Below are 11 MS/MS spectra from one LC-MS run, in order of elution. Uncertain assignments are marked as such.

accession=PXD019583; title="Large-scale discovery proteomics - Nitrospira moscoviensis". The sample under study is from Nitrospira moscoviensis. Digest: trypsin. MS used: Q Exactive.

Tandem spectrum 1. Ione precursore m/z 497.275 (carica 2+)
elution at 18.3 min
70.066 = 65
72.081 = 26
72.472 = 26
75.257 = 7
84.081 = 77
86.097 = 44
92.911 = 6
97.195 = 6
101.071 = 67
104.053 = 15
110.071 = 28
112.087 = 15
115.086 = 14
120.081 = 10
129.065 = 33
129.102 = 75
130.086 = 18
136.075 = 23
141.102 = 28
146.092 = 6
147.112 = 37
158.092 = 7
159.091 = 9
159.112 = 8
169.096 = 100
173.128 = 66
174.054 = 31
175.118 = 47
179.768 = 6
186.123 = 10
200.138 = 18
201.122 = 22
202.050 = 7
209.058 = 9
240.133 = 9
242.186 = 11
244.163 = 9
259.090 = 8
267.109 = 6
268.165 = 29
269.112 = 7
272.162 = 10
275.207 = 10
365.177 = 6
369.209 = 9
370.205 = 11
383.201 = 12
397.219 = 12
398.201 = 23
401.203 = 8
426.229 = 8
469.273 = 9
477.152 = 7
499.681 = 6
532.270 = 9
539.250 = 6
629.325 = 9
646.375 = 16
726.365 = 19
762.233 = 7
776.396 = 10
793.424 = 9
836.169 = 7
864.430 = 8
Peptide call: none found

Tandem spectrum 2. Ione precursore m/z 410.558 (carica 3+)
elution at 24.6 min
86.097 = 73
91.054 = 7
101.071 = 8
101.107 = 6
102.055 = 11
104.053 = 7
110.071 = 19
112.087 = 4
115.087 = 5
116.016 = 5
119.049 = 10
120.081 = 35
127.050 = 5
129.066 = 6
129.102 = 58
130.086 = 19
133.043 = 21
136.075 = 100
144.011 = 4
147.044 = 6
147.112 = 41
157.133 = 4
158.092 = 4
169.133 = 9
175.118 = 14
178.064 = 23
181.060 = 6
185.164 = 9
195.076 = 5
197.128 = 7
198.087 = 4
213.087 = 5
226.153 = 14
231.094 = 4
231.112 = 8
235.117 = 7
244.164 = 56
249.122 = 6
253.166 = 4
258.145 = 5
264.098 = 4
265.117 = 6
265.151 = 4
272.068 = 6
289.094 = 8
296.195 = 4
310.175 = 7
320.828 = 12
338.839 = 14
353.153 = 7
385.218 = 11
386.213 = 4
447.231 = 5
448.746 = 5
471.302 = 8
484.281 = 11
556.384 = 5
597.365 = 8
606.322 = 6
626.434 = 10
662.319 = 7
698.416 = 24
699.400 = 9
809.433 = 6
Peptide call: C(cam)QTLVLRDPK
Probability: 25%
Marked peaks: {"imm L/I": 86.097, "imm Q": 101.071, "imm K": 101.107, "imm R-NH3": 112.087, "y1-H2O": 129.102, "y1-NH3": 130.086, "a1": 133.043, "y1": 147.112, "y2-H2O": 226.153, "y2": 244.164, "b2-NH3": 272.068, "b2": 289.094, "int(LRD)": 385.218, "y8^2": 471.302}

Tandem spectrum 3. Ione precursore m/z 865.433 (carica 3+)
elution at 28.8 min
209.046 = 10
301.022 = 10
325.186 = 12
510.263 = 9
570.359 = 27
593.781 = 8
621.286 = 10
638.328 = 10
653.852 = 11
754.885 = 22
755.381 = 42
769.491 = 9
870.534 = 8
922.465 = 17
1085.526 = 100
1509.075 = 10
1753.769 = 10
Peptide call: unassigned

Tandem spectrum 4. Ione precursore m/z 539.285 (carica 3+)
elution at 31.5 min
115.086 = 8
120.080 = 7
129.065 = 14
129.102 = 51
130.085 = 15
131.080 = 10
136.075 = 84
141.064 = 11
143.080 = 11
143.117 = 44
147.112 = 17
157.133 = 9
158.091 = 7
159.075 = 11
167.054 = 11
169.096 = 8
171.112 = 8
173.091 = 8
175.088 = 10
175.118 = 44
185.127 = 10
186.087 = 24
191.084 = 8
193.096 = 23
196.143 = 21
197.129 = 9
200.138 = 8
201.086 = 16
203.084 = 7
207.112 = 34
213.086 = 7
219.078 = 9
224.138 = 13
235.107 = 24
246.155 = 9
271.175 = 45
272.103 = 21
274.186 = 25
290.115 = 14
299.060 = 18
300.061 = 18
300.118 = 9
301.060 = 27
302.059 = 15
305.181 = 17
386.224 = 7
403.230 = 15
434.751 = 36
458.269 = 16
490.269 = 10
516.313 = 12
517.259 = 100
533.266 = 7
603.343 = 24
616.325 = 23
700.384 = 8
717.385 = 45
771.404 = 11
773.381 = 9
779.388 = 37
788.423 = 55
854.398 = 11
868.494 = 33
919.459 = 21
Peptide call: YAAELAEPAGGKPVSR
Probability: 65%
Marked peaks: {"imm Y": 136.075, "y1-NH3": 158.091, "y1": 175.118, "int(AGG)": 186.087, "a2": 207.112, "b2": 235.107, "y8^2": 386.224, "y9^2": 434.751, "y4": 458.269, "y10-H2O^2": 490.269, "y9": 868.494}

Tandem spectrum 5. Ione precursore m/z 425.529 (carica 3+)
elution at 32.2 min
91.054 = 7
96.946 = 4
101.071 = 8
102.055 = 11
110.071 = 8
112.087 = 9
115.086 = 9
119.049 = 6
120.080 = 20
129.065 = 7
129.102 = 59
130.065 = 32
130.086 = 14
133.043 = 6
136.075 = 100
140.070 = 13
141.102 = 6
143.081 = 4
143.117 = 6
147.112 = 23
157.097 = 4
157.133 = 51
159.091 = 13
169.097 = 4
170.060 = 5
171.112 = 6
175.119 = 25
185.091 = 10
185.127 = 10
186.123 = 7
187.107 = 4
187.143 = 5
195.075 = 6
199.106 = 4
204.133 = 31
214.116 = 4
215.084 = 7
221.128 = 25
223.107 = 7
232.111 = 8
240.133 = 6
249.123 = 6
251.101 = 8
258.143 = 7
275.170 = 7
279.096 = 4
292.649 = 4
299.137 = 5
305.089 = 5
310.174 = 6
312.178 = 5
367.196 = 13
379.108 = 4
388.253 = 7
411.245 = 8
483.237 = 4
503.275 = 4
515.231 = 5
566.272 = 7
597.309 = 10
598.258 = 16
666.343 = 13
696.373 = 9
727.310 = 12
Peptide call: none found

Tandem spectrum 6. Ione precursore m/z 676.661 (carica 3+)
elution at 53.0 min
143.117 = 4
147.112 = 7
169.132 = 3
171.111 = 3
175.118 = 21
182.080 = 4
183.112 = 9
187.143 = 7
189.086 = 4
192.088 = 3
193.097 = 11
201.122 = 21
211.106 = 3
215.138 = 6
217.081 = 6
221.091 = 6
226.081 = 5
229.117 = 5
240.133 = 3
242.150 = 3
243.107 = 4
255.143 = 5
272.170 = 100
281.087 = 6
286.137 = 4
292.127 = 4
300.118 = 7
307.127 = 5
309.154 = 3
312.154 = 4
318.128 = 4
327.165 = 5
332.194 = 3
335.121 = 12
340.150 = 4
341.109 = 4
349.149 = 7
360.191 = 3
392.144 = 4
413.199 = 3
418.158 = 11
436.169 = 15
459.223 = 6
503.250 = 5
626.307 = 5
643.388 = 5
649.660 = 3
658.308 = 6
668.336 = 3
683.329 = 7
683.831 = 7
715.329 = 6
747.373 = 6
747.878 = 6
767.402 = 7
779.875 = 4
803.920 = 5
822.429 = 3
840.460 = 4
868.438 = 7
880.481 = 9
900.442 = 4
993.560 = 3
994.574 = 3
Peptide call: no reliable match

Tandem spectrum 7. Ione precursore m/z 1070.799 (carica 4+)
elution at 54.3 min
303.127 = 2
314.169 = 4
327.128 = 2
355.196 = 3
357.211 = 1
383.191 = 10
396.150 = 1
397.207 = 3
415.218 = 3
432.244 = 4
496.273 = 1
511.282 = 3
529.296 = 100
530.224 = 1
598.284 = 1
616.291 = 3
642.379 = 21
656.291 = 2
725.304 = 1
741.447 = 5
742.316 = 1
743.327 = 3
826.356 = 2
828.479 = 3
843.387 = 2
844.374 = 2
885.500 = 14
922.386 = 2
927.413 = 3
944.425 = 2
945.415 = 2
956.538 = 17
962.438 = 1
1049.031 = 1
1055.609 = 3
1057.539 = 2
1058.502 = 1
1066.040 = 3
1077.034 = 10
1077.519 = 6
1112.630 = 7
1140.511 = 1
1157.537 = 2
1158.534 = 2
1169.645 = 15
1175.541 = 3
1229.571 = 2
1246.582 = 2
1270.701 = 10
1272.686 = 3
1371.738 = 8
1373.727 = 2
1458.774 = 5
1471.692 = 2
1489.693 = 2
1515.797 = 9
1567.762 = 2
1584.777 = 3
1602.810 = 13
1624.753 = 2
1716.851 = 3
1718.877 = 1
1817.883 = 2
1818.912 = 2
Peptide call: unassigned

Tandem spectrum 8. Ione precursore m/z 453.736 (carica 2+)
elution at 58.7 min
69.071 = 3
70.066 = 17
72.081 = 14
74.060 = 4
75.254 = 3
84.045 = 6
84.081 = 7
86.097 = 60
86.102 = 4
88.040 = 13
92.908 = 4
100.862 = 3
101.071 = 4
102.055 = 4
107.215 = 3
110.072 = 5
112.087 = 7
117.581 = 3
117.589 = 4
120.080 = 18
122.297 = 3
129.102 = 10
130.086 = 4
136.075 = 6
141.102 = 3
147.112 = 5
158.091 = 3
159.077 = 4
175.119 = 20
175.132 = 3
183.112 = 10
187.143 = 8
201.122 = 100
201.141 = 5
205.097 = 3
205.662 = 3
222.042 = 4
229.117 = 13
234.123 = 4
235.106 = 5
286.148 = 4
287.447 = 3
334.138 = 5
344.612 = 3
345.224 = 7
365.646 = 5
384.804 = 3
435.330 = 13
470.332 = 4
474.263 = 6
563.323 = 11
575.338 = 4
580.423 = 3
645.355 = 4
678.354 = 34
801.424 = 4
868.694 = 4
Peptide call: DLGFELGR
Probability: 30%
Lower-ranked matches: DLDFLQR (prob. 5%)
Another sequence also explains some of the peaks.
Marked peaks, taking the likeliest candidate: {"imm E-H2O": 84.045, "imm L/I": 86.097, "a1": 88.040, "imm E": 102.055, "imm R-NH3": 112.087, "imm F": 120.080, "y1-NH3": 158.091, "y1": 175.119, "a2": 201.122, "int(GF)": 205.097, "b2": 229.117, "int(GFE)": 334.138, "y3": 345.224, "y4": 474.263, "y6": 678.354}

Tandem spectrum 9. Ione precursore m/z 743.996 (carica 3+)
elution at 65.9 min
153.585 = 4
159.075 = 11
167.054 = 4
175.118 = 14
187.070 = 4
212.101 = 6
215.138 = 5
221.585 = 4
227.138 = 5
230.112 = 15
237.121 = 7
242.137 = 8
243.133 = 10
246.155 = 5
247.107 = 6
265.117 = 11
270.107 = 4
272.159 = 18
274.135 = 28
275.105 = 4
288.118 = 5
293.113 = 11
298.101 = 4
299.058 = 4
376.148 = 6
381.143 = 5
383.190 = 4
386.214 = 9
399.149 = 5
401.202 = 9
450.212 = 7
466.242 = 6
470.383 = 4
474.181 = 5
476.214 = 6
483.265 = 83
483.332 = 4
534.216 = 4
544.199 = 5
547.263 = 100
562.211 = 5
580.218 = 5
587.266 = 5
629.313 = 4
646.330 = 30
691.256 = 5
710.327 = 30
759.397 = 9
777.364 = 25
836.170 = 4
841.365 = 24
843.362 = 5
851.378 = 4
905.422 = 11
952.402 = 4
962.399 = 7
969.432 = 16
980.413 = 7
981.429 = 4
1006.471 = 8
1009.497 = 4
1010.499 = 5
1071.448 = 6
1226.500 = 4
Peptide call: not identified

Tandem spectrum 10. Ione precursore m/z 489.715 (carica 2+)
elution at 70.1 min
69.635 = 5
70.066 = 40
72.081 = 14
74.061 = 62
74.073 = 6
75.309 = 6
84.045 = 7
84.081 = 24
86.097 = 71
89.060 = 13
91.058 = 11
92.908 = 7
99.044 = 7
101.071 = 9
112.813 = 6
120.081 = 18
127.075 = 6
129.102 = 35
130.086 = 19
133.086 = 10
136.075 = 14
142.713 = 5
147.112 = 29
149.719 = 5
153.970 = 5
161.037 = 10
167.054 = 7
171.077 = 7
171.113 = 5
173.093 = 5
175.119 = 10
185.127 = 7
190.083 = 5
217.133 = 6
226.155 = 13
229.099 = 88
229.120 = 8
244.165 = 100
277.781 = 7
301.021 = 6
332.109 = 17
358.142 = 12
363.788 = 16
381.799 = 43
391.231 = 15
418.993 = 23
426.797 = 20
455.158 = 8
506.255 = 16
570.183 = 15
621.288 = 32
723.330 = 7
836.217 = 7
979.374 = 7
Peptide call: unknown

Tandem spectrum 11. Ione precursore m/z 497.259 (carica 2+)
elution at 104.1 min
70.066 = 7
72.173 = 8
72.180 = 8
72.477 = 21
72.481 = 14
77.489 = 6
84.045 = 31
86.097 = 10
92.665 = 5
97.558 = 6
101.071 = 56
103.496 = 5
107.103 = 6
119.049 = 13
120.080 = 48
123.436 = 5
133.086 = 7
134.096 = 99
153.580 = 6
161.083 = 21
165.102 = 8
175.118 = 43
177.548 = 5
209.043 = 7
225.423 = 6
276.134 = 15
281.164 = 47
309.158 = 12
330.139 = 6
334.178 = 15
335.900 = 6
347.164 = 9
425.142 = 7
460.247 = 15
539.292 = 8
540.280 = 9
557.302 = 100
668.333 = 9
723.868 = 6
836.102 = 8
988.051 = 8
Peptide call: not identified